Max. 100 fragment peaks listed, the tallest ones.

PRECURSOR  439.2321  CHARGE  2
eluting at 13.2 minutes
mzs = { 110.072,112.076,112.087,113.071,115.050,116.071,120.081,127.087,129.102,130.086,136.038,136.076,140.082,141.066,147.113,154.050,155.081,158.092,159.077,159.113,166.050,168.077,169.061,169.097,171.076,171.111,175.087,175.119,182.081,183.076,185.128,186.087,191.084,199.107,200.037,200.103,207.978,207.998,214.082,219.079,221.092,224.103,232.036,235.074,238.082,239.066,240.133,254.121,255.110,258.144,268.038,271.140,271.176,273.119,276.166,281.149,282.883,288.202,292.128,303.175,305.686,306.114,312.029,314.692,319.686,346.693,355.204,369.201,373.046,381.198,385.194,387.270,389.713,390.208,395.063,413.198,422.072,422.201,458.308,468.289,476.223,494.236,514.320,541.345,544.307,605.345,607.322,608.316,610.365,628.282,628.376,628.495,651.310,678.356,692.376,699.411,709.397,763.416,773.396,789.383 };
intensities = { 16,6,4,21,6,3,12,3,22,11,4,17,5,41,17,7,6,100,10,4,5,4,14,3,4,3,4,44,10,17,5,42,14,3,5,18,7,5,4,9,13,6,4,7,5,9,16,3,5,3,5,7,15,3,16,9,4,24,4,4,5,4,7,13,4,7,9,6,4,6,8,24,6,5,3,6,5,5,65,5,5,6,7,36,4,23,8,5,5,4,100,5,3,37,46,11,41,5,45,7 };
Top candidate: NASM[Oxidation]AVLR
ID confidence: 0.99
PTMs: oxidation on M4; Calculated monoisotopic mass: 876.4487 Da; Matched intensity: 46%; Bond coverage: 7 of 7; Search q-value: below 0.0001; Residues the ladder does not order: none
Fragment ions:
* 112.09 = imm(R-17)
* 158.09 = a2
* 168.08 = b2-18
* 169.06 = b2-17
* 175.12 = y1
* 186.09 = b2
* 255.11 = b3-18
* 271.18 = y2-17
* 273.12 = b3
* 288.20 = y2
* 303.18 = y5^2
* 306.11 = internal ASM[Oxidation]
* 314.69 = y6-64^2
* 346.69 = y6^2
* 387.27 = y3
* 458.31 = y4
* 541.35 = y5-64
* 605.35 = y5
* 628.38 = y6-64
* 692.38 = y6
* 699.41 = y7-64
* 763.42 = y7

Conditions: The peptides result from digestion with trypsin. Run on Q Exactive, fragmented with HCD.